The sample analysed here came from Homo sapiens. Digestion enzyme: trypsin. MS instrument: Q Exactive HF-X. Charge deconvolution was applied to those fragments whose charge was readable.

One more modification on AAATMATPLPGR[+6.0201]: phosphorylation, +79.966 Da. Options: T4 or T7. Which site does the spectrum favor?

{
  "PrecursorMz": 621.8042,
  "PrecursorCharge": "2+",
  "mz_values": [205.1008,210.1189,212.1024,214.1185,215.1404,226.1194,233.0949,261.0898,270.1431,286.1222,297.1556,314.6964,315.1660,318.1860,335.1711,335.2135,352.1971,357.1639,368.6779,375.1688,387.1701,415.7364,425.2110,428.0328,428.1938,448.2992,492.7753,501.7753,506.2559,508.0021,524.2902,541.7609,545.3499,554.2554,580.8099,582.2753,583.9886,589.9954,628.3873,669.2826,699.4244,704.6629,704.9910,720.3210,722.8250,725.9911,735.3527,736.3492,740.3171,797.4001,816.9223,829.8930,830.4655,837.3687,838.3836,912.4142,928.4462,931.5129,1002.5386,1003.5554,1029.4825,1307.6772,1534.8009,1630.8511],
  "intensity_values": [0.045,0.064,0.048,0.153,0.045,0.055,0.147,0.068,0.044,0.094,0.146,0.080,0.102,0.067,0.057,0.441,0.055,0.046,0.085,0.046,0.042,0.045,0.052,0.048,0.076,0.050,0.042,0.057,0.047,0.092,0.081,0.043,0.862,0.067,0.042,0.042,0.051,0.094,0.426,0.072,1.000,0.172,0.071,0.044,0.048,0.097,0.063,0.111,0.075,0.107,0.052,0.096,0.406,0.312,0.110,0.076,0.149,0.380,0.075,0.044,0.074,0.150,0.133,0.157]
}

ion(s): b4 at 315.1660, y7 at 797.4001 and y8 at 928.4462 | fits: T7 | does not fit: T4. Site assignment: T7 (AAATMAT[+79.9663]PLPGR[+6.0201]).

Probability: 99%
Marked peaks: 335.2135 is y3; 448.2992 is y4; 545.3499 is y5; 797.4001 is y7; 928.4462 is y8; 1029.4825 is y9; 214.1185 is b3; 315.1660 is b4; 318.1860 is y3-NH3; 628.3873 is y6-H3PO4; 314.6964 is y6-H3PO4^2; 699.4244 is y7-H3PO4; 830.4655 is y8-H3PO4; 415.7364 is y8-H3PO4^2; 931.5129 is y9-H3PO4; 501.7753 is y10-H3PO4^2; 541.7609 is y10-H2O^2; 297.1556 is b4-H2O; 428.1938 is b5-H2O; 205.1008 is int TM-CO; 233.0949 is int TM; 375.1688 is int AATM